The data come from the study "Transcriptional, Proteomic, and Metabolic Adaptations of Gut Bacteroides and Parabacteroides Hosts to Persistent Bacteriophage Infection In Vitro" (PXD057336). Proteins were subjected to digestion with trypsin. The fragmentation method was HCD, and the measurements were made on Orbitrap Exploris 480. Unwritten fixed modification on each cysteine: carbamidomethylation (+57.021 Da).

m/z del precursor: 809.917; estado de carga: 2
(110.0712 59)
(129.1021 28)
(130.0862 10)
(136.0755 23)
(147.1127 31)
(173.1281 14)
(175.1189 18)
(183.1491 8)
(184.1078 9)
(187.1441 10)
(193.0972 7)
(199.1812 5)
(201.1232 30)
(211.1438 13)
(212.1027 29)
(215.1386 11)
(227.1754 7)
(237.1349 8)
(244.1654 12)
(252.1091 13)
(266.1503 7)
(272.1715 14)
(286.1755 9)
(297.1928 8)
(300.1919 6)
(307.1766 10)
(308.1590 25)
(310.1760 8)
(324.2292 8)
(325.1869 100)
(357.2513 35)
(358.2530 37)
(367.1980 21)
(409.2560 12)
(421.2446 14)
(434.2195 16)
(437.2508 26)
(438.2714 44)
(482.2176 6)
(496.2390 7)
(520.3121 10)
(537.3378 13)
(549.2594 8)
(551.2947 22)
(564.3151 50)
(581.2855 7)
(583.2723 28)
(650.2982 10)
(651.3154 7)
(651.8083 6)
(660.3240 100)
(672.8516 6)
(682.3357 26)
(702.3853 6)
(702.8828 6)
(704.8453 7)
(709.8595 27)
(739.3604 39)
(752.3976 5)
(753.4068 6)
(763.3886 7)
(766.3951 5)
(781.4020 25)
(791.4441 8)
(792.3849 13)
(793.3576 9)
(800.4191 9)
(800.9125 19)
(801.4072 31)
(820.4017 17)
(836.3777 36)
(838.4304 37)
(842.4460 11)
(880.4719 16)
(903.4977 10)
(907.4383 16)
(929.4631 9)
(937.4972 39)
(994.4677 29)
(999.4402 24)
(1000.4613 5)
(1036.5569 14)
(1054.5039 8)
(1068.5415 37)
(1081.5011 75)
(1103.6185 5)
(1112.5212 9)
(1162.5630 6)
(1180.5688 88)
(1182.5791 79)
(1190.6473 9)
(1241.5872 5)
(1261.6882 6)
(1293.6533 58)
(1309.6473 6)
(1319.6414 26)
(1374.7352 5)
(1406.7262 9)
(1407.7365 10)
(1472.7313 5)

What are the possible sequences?
SLVHNMVVGVSEGYK (99%)

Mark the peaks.
110.0712: H immonium
129.1021: y1-H2O
130.0862: y1-NH3
136.0755: Y immonium
147.1127: y1
173.1281: a2
201.1232: b2
237.1349: int. VH
252.1091: int. HN
300.1919: b3
310.1760: y2
367.1980: y3
409.2560: a4
437.2508: b4
482.2176: int. VHNM
496.2390: y4
551.2947: b5
583.2723: y5
651.3154: y12-H2O²⁺
651.8083: y12-NH3²⁺
660.3240: y12²⁺
682.3357: b6
709.8595: y13²⁺
739.3604: y7
753.4068: a7
763.3886: b7-H2O
766.3951: y14²⁺
781.4020: b7
800.9125: precursor-H2O²⁺
801.4072: precursor-NH3²⁺
838.4304: y8
880.4719: b8
937.4972: b9
1036.5569: b10
1068.5415: y10
1182.5791: y11
1309.6473: b13
1319.6414: y12
1472.7313: b14
Likely interfering peptide: NPIIVSSSGLTDSAEK (2+), giving b2 212.1027, b3 325.1869, b4 438.2714, b5 537.3378, y6 650.2982, y8 820.4017, y9 907.4383, y10 994.4677, y11 1081.5011, y12 1180.5688, y13 1293.6533